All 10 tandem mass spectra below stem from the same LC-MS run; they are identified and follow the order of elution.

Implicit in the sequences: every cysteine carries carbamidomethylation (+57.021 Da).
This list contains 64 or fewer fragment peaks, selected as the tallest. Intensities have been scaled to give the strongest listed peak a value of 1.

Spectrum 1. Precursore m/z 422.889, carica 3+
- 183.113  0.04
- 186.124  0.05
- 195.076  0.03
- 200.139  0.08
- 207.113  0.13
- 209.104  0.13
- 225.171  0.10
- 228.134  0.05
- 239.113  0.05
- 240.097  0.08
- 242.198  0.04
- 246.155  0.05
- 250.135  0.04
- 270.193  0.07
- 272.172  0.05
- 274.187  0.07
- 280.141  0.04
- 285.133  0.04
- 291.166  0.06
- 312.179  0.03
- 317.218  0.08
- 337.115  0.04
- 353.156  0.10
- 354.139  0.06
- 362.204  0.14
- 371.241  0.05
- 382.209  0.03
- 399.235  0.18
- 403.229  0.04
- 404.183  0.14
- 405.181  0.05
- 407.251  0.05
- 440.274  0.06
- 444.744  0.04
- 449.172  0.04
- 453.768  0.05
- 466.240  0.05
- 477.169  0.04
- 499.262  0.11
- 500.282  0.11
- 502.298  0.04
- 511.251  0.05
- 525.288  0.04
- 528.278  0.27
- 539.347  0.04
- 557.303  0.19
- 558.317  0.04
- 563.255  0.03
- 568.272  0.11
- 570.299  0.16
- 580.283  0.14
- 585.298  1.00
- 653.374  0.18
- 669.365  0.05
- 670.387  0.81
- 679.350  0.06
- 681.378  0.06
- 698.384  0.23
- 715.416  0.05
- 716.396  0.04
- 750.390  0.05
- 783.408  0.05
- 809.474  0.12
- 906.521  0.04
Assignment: RLHENDVEVR
How sure: fairly confident
Source protein: Probable eukaryotic initiation factor 4A (LMXM_33_2050, E9B4Z0)
Precursor neutral mass: 1265.645 Da
Peak annotations: 242.198 is a2; 270.193 is b2; 274.187 is y2; 403.229 is y3; 407.251 is b3; 502.298 is y4

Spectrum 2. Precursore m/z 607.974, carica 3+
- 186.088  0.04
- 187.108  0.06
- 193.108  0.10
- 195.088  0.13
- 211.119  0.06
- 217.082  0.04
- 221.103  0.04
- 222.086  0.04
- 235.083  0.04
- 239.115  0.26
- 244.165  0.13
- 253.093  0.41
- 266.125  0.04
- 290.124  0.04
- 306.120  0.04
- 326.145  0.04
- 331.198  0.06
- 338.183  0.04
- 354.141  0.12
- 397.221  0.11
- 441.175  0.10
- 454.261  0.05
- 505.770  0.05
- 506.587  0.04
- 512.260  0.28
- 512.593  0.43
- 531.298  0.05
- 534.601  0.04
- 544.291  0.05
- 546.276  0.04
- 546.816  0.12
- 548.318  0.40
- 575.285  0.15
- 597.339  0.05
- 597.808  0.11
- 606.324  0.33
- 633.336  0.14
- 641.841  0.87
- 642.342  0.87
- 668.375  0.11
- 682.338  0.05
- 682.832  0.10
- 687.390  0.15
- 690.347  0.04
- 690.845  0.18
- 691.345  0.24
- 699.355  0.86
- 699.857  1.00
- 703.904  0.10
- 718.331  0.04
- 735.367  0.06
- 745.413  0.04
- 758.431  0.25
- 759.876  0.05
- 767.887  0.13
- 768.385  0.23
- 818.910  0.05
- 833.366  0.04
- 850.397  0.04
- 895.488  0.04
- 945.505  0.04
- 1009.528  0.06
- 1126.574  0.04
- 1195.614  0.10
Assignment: VSTHDAGGANHARPLYR
How sure: fairly confident
Source protein: Dynein intermediate-chain-like protein (LMXM_24_0280, E9AWL7)
Precursor neutral mass: 1820.900 Da
Peak annotations: 186.088 is AGG internal; 187.108 is b2; 326.145 is STH internal; 338.183 is y2; 354.141 is THD internal; 441.175 is STHD internal; 512.260 is y14 3+; 512.593 is y14 3+ isotope; 531.298 is y4-NH3; 548.318 is y4; 597.808 is y11-NH3 2+; 606.324 is y11 2+; 633.336 is y12-NH3 2+; 641.841 is y12 2+; 642.342 is y12 2+ isotope; 687.390 is y5-NH3; 690.347 is y13-H2O 2+; 690.845 is y13-NH3 2+; 691.345 is y13-NH3 2+ isotope; 699.355 is y13 2+; 699.857 is y13 2+ isotope; 758.431 is y6-NH3; 767.887 is y14 2+; 768.385 is y14 2+ isotope; 895.488 is y7-NH3; 1009.528 is y8-NH3

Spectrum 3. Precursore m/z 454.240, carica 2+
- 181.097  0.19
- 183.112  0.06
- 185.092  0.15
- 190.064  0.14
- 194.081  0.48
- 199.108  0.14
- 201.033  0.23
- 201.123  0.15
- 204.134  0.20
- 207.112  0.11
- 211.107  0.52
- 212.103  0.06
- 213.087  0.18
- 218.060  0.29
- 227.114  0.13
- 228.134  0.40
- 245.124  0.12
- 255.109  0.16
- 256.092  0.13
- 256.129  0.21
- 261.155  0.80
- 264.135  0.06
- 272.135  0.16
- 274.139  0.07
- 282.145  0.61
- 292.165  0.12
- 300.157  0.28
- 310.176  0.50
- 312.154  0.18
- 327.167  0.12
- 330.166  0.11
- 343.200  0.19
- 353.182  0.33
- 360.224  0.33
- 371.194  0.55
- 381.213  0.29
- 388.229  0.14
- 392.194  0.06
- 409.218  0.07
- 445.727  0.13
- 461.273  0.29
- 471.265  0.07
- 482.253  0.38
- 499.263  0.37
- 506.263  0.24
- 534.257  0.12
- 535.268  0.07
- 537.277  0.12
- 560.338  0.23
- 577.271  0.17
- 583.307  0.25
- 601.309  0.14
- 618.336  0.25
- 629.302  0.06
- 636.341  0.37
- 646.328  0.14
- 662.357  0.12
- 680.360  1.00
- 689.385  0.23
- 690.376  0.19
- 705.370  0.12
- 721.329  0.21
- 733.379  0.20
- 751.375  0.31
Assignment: RDVQFSR
How sure: confident
Source protein: Uncharacterized protein (LMXM_34_3720, E9B6Q0)
Precursor neutral mass: 906.465 Da
Peak annotations: 245.124 is y2-NH3; 255.109 is b2-NH3; 272.135 is b2; 392.194 is y3-NH3; 409.218 is y3; 445.727 is precursor-NH3 2+; 471.265 is a4; 499.263 is b4; 537.277 is y4; 618.336 is y5-H2O; 629.302 is b5-NH3; 636.341 is y5; 646.328 is b5; 751.375 is y6
Another precursor seems to contribute: GCEVTVGGK (2+), giving 204.134 is y2; 218.060 is b2; 261.155 is y3; 360.224 is y4; 461.273 is y5; 560.338 is y6; 689.385 is y7

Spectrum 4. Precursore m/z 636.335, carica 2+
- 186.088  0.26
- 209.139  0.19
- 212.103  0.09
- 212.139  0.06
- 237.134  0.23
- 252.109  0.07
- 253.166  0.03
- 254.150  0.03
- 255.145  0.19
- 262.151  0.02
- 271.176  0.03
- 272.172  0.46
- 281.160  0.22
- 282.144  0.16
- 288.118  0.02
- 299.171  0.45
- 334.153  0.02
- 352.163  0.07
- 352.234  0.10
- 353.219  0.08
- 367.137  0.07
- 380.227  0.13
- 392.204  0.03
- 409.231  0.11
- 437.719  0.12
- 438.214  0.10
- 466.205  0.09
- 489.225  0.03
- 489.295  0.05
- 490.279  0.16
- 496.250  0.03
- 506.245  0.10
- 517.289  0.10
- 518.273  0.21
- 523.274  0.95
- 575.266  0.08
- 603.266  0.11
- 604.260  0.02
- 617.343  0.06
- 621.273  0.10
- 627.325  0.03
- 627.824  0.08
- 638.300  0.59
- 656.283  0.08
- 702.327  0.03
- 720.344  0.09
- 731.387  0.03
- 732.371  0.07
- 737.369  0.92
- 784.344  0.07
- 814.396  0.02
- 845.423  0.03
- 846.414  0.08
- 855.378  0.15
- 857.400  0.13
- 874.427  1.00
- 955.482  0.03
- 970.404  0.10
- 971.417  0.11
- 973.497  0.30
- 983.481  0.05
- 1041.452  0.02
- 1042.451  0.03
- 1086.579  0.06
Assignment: QGLVHVDNHPR
How sure: confident
Precursor neutral mass: 1270.655 Da
Peak annotations: 186.088 is b2; 209.139 is VH-CO internal; 237.134 is VH internal; 252.109 is NH internal; 255.145 is y2-NH3; 271.176 is a3; 272.172 is y2; 281.160 is b3-H2O; 282.144 is b3-NH3; 299.171 is b3; 352.163 is HVD internal; 367.137 is DNH internal; 380.227 is b4-H2O; 392.204 is y3-NH3; 409.231 is y3; 437.719 is y7 2+; 466.205 is HVDN internal; 506.245 is y4-NH3; 517.289 is b5-H2O; 518.273 is b5-NH3; 523.274 is y4; 617.343 is b6-NH3; 621.273 is y5-NH3; 627.325 is precursor-H2O 2+; 627.824 is precursor-NH3 2+; 638.300 is y5; 720.344 is y6-NH3; 731.387 is b7-H2O; 732.371 is b7-NH3; 737.369 is y6; 845.423 is b8-H2O; 846.414 is b8-NH3; 857.400 is y7-NH3; 874.427 is y7; 955.482 is y8-H2O; 973.497 is y8; 1086.579 is y9

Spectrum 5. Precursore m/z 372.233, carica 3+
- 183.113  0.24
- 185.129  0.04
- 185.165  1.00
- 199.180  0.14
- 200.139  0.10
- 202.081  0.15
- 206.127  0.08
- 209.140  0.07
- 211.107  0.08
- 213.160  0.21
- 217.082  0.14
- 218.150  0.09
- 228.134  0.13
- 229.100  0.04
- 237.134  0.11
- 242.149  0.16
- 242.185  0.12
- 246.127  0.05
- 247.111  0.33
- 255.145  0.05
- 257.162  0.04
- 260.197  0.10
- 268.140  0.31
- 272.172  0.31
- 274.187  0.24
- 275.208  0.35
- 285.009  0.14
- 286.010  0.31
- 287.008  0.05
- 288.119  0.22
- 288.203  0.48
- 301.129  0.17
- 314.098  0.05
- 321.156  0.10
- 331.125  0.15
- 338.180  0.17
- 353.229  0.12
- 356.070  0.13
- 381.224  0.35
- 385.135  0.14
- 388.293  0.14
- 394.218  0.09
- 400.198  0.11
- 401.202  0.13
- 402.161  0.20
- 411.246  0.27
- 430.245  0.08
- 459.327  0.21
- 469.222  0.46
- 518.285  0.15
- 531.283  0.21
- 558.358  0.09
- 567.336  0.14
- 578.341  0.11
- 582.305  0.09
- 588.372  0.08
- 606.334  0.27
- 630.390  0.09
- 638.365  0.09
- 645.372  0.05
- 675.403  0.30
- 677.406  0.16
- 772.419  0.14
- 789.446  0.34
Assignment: LVLNSEALKK
How sure: confident
Source protein: Basal body component (LMXM_24_2180, E9AX64)
Precursor neutral mass: 1113.677 Da
Peak annotations: 185.165 is a2; 213.160 is b2; 275.208 is y2; 288.119 is SEA internal; 331.125 is NSE internal; 388.293 is y3; 401.202 is SEAL internal; 402.161 is NSEA internal; 459.327 is y4; 588.372 is y5; 675.403 is y6; 772.419 is y7-NH3; 789.446 is y7

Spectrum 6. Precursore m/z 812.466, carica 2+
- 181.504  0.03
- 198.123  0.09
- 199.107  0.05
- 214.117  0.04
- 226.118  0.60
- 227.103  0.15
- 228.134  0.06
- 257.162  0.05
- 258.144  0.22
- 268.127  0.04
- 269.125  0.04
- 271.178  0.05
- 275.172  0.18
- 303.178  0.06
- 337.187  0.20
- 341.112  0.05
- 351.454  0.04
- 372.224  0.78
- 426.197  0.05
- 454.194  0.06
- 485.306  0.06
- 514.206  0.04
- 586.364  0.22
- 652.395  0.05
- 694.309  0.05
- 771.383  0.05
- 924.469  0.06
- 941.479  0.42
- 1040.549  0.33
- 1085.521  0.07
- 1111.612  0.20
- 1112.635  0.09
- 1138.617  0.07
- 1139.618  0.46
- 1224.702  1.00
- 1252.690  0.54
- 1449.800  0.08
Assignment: VAGLTGNRGDVVLPQK
How sure: fairly confident
Source protein: Cyclic nucleotide-binding domain-containing protein (LMXM_33_4620, E9B5N9)
Precursor neutral mass: 1622.917 Da
Peak annotations: 198.123 is PQ-CO internal; 226.118 is PQ internal; 228.134 is b3; 257.162 is y2-H2O; 258.144 is y2-NH3; 275.172 is y2; 372.224 is y3; 485.306 is y4; 941.479 is b10; 1040.549 is b11; 1139.618 is b12; 1224.702 is a13; 1252.690 is b13

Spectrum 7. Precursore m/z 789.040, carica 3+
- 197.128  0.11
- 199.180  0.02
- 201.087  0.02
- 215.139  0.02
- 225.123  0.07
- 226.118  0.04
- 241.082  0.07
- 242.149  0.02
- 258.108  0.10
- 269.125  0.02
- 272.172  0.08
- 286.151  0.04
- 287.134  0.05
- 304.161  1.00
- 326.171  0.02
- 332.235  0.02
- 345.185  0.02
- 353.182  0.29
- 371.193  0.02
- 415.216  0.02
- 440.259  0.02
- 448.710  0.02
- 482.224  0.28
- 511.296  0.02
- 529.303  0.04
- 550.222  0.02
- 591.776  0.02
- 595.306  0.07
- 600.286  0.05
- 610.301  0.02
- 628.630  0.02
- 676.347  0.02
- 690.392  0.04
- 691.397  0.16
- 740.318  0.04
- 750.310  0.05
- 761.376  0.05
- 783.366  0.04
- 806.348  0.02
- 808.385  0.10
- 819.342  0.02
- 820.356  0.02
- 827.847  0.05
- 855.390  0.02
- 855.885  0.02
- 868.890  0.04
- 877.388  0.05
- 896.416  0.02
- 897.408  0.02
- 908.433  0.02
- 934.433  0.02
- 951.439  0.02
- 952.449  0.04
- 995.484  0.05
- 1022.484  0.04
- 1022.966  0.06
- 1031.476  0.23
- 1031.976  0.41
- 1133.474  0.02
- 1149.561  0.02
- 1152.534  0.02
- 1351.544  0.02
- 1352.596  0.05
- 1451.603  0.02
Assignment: (pyro)-QLQELVNENDRHRAEMDER
How sure: fairly confident
Source protein: Trichohyalin-plectin-homology domain-containing protein (LMXM_36_4910, E9ATS5)
Precursor neutral mass: 2364.098 Da
Peak annotations: 197.128 is a2; 201.087 is AE internal; 225.123 is b2; 242.149 is LQ internal; 258.108 is QE internal; 286.151 is y2-H2O; 287.134 is y2-NH3; 304.161 is y2; 353.182 is b3; 371.193 is LQE internal; 482.224 is b4; 550.222 is y4; 591.776 is y9-NH3 2+; 595.306 is b5; 600.286 is y9 2+; 750.310 is y6; 783.366 is precursor-NH3 3+; 808.385 is b13 2+; 827.847 is y13-NH3 2+; 877.388 is y14-NH3 2+; 908.433 is b15 2+; 1022.484 is b17-H2O 2+; 1022.966 is b17-NH3 2+; 1031.476 is b17 2+; 1031.976 is b17 2+ isotope

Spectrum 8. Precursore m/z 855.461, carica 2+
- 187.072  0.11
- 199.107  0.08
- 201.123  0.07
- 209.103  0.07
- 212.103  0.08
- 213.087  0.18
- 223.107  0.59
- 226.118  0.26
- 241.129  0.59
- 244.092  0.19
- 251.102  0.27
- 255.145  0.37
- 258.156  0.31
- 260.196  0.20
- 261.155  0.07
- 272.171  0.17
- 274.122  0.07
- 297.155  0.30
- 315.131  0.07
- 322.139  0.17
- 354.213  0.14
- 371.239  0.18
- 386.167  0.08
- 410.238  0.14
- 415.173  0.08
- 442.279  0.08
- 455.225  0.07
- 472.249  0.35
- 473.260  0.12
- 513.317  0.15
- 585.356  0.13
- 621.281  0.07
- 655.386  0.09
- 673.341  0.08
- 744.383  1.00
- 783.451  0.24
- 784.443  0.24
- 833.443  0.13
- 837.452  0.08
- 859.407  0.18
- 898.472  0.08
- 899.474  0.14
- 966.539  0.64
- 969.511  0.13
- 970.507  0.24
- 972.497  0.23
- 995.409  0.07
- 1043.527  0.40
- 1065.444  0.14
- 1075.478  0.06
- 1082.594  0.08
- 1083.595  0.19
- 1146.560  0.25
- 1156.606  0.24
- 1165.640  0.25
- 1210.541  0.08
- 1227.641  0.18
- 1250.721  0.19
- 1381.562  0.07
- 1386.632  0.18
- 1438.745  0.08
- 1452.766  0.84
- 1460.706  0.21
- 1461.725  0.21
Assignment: TRPQAIALDAAGLCPR
How sure: confident
Source protein: Adenylate kinase (LMXM_21_1250, E9AVA9)
Precursor neutral mass: 1708.907 Da
Peak annotations: 187.072 is DA internal; 226.118 is PQ internal; 241.129 is b2-NH3; 255.145 is y2-NH3; 258.156 is b2; 272.171 is y2; 274.122 is LC internal; 297.155 is PQA internal; 315.131 is DAAG internal; 410.238 is PQAI internal; 415.173 is y3-NH3; 673.341 is y6; 744.383 is y7; 859.407 is y8; 966.539 is b9; 972.497 is y9; 1043.527 is y10; 1156.606 is y11; 1165.640 is b12; 1227.641 is y12; 1438.745 is b14; 1452.766 is y14

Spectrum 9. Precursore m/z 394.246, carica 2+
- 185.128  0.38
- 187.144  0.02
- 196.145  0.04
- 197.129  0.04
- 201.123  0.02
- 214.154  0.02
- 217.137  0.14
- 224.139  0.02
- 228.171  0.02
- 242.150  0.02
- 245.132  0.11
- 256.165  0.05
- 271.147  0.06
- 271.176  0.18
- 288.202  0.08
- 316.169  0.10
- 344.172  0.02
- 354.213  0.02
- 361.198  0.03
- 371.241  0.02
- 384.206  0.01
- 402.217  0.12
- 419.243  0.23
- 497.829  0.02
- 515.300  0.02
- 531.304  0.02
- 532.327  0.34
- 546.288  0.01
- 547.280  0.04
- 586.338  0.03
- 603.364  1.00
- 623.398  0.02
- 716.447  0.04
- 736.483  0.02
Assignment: ALALMLR
How sure: confident
Source protein: Adenylate kinase (LMXM_13_1350, E9APF9)
Precursor neutral mass: 786.477 Da
Peak annotations: 185.128 is b2; 217.137 is LM-CO internal; 228.171 is a3; 245.132 is LM internal; 256.165 is b3; 271.176 is y2-NH3; 288.202 is y2; 316.169 is ALM internal; 402.217 is y3-NH3; 419.243 is y3; 515.300 is y4-NH3; 532.327 is y4; 586.338 is y5-NH3; 603.364 is y5; 716.447 is y6

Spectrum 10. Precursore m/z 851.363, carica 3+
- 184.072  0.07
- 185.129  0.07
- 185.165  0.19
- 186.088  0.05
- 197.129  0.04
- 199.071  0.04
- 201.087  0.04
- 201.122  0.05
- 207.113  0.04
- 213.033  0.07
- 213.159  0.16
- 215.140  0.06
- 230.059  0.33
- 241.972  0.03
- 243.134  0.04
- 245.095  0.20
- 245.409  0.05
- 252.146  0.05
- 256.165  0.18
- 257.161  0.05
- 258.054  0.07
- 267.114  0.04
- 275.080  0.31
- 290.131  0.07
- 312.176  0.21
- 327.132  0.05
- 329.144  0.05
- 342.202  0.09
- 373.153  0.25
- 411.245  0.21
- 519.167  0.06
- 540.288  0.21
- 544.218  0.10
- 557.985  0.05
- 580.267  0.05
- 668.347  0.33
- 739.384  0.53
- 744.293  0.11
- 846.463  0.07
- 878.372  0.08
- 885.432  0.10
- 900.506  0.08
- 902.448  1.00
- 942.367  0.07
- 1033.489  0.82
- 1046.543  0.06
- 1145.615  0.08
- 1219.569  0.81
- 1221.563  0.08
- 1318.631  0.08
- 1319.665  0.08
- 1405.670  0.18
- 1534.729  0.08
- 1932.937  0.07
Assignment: CNPM(ox)QGNAEESVWMYAQEVHR
How sure: confident
Source protein: Phosphatidylinositol 4-phosphate 5-kinase (LMXM_05_1080, E9AKL5)
Precursor neutral mass: 2551.067 Da
Peak annotations: 186.088 is QG internal; 201.087 is AE internal; 245.095 is PM(ox) internal; 258.054 is b2-NH3; 275.080 is b2; 312.176 is y2; 329.144 is AQE internal; 373.153 is PM(ox)Q internal; 411.245 is y3; 519.167 is b4; 540.288 is y4; 544.218 is PM(ox)QGN internal; 668.347 is y5; 739.384 is y6; 902.448 is y7; 1033.489 is y8; 1219.569 is y9; 1318.631 is y10; 1405.670 is y11

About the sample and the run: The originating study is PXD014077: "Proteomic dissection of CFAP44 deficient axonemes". Sample from Leishmania mexicana MHOM/GT/2001/U1103. The sample: strain: MHOM/GT/2001/U1103 Cas9 T7; material: flagellar skeletons (axonemes) of promastigotes; genotype: parental (Cas9 T7); extract: detergent- and salt-insoluble flagellar skeleton fraction. Digested with trypsin. Precursors were fragmented using HCD; instrument: Q Exactive.